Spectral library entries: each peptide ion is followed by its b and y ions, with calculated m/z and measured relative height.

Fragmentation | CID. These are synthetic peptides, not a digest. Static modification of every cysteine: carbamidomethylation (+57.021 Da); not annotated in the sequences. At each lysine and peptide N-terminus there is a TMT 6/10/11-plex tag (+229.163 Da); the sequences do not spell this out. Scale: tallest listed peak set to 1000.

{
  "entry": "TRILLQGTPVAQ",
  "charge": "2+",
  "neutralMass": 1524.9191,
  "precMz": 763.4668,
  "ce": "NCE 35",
  "mzs": [218.114, 414.235, 477.819, 487.319, 506.329, 515.282, 556.853, 572.304, 598.362, 600.403, 605.379, 654.914, 690.432, 700.362, 713.487, 813.446, 826.571, 926.531, 954.630, 1011.651, 1039.615, 1112.699, 1195.716, 1308.820, 1379.857],
  "intensities": [20, 300, 70, 40, 30, 30, 320, 40, 10, 30, 130, 780, 1000, 40, 140, 30, 160, 30, 180, 60, 10, 570, 10, 140, 120],
  "assignment": ["y2", "y4", "b6(2+)", "b2", "b7(2+)", "y5", "b8(2+)", "y6", "y11(2+)", "b3", "b9(2+)", "b10(2+)", "b11(2+)", "y7", "b4", "y8", "b5", "y9", "b6", "b7", "y10", "b8", "y11", "b10", "b11"]
}

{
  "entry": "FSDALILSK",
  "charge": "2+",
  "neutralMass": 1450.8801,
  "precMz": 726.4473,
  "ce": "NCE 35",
  "mzs": [345.242, 376.276, 377.239, 437.302, 463.308, 464.271, 576.392, 579.298, 650.335, 689.476, 763.419, 802.560, 873.597, 876.503, 988.624, 989.587, 1075.656, 1076.619],
  "intensities": [10, 230, 150, 40, 270, 150, 430, 1000, 220, 330, 340, 130, 790, 350, 80, 270, 190, 200],
  "assignment": ["y4(2+)", "y1", "b1", "y6(2+)", "y2", "b2", "y3", "b3", "b4", "y4", "b5", "y5", "y6", "b6", "y7", "b7", "y8", "b8"]
}

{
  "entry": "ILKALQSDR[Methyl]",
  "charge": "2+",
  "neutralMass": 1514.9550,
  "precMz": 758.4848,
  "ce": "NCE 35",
  "mzs": [343.254, 391.194, 442.820, 456.338, 499.362, 519.252, 530.819, 563.392, 587.361, 606.908, 632.336, 664.421, 703.373, 813.596, 884.633, 997.717, 1060.631, 1125.776, 1173.715, 1212.808, 1327.835],
  "intensities": [120, 30, 30, 70, 60, 40, 30, 170, 90, 90, 60, 1000, 160, 160, 100, 110, 120, 80, 230, 30, 900],
  "assignment": ["b1", "y3", "b4(2+)", "b2", "b5(2+)", "y4", "y7(2+)", "b6(2+)", "y8(2+)", "b7(2+)", "y5", "b8(2+)", "y6", "b3", "b4", "b5", "y7", "b6", "y8", "b7", "b8"]
}

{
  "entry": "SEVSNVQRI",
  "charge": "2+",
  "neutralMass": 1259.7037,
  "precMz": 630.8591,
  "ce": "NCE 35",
  "mzs": [317.202, 416.262, 446.245, 515.330, 545.313, 565.312, 716.405, 746.388, 815.473, 845.457, 944.516, 973.515],
  "intensities": [118, 59, 412, 118, 353, 1000, 235, 412, 353, 412, 177, 235],
  "assignment": ["b1", "y3", "b2", "y4", "b3", "b8(2+)", "y6", "b5", "y7", "b6", "y8", "b7"]
}

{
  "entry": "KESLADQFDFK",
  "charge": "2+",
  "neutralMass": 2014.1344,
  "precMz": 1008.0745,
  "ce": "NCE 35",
  "mzs": [376.276, 523.344, 551.829, 587.428, 615.858, 638.371, 689.393, 714.864, 716.471, 746.906, 785.440, 803.503, 820.440, 913.498, 916.587, 987.624, 1028.525, 1099.562, 1102.651, 1212.646, 1230.709, 1299.678, 1377.778, 1428.721, 1492.805, 1639.873],
  "intensities": [110, 890, 40, 130, 10, 80, 20, 10, 160, 170, 90, 70, 40, 600, 120, 130, 110, 110, 1000, 50, 80, 170, 70, 90, 830, 80],
  "assignment": ["y1", "y2", "b6(2+)", "b1", "b7(2+)", "y3", "b8(2+)", "y10(2+)", "b2", "b9(2+)", "y4", "b3", "b10(2+)", "y5", "b4", "b5", "y6", "y7", "b6", "y8", "b7", "y9", "b8", "y10", "b9", "b10"]
}